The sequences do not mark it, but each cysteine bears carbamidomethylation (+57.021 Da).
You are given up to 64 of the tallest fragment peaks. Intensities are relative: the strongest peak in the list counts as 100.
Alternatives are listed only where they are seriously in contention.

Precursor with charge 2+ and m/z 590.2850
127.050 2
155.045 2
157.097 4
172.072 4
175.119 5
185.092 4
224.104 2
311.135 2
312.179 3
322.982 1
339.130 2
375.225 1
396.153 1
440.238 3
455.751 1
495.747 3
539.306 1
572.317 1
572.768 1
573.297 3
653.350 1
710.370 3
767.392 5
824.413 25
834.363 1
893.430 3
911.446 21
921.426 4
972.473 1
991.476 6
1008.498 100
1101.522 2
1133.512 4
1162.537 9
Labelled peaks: 175.119 y1, 312.179 y2, 440.238 y3, 539.306 y4, 653.350 y5, 710.370 y6, 767.392 y7, 824.413 y8, 911.446 y9, 1008.498 y10, 172.072 b2, 893.430 y9-H2O, 991.476 y10-NH3, 495.747 y10-H2O 2+, 155.045 b2-NH3, 339.130 b4-NH3, 396.153 b5-NH3, 157.097 int(PS-CO), 185.092 int(PS)
Best hit: GNPSGGGNVQHR
Confidence: 99%
PTMs: none
Monoisotopic mass: 1178.5541 Da
Error: +1.2 ppm
Cleavages seen: 10 of 11
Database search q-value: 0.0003
Protein: RNA-binding protein EWS (EWSR1, Q01844)
Location: 507-518
Organism: Homo sapiens
Observed mass: 1178.555 Da
Residues the ladder does not order: G1-N2

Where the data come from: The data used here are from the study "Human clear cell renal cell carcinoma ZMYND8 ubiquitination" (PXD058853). Sample organism: Homo sapiens. 293T cells expressing HA- or Flag-tagged ZMYND8, ubiquitin and SPOP; anti-HA/anti-Flag agarose pull-down, SDS elution, trypsin digestion; EASY-nLC 1200 reversed-phase nanoLC, Orbitrap Exploris 480, HCD MS/MS, data-dependent acquisition. enzyme=trypsin. The peak lists were processed by MaxQuant, which moves fragments of known charge to their 1+ m/z.